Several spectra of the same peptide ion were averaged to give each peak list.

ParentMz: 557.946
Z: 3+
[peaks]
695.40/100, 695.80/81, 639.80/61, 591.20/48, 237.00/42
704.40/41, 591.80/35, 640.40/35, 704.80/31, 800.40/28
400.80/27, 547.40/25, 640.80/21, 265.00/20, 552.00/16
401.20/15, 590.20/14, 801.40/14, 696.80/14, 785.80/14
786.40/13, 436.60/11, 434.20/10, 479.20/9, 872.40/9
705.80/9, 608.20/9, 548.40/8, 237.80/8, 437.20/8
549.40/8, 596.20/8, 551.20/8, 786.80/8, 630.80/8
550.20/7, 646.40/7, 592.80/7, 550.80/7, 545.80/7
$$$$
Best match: TYEPHEDPGVLSVTK [very high]
Modifications: none | Stretches of unproven order: H5-D7, P8-G9, S12-K15
Annotated peaks: 639.80 is y12++; 591.20 is y11++; 237.00 is a2; 704.40 is y13++; 800.40 is y8; 400.80 is y8++; 547.40 is y5; 265.00 is b2; 552.00 is prec-H2O+++; 801.40 is y8 isotope; 785.80 is y14++; 436.60 is b7++; 434.20 is y4; 872.40 is b7; 548.40 is y5 isotope; 630.80 is y12-H2O++; 646.40 is y6

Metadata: This one is from Danio rerio. MS/MS fragmentation: CID. Expect fragment mass errors of up to 0.5 m/z.